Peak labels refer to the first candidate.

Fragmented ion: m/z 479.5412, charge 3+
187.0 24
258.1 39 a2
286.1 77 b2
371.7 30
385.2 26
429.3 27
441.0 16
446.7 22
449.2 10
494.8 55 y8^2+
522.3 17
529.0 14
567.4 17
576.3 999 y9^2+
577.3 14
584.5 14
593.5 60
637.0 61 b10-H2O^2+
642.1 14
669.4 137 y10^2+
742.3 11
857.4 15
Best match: VWYM[+15.9949]DSYTNNK
Est. probability: 90%
Other candidates: none
PTMs: oxidation on M4 | Molecular formula: C64H89N15O21S | Calculated mass: 1435.6078 Da | Matched intensity: 81% | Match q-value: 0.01 | Precursor neutral mass: 1435.602 Da

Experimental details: The study's record names Mus musculus and Rattus norvegicus. The digest was prepared with trypsin. Precursors were fragmented using CID. Fragments were measured at unit resolution, so match them within 0.5 m/z.